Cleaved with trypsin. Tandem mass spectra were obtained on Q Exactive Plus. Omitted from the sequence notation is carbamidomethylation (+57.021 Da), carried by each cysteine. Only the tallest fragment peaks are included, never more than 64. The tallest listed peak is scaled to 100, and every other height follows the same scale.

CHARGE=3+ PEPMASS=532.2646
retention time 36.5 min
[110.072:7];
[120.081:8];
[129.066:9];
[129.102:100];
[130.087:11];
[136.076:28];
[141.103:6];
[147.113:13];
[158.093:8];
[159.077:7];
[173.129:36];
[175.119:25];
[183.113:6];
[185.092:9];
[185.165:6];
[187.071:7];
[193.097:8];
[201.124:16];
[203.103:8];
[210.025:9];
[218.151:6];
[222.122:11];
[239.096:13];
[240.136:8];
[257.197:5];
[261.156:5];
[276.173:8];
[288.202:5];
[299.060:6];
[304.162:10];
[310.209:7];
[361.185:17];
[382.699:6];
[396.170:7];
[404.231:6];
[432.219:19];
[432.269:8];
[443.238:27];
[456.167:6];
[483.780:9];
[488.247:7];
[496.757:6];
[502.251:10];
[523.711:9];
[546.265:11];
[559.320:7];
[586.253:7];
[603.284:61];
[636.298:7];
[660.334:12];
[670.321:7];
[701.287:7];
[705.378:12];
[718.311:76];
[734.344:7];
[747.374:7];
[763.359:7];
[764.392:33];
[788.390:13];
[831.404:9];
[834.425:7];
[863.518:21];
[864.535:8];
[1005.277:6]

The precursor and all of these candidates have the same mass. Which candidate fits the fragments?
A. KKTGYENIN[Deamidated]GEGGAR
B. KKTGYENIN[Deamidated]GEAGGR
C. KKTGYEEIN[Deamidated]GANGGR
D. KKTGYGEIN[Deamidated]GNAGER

D, sequence KKTGYGEIN[Deamidated]GNAGER. Tally of matched b and y ions: 4 for A, 4 for B, 3 for C and 12 for D.

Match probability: 99%
Interpreted peaks:
175.12 y1 +R
304.16 y2 +E
361.19 y3 +G
432.22 y4 +A
546.27 y5 +N
603.28 y6 +G
718.31 y7 +N[Deamidated]
257.20 b2 +KK
129.10 b2++
764.39 b7
382.70 b7++
496.76 b9++ +IN[Deamidated]
158.09 y1-NH3
586.25 y6-NH3
701.29 y7-NH3
747.37 b7-NH3
488.25 b9-NH3++
129.07 int AG
159.08 int TG
187.07 int GE
136.08 imm(Y)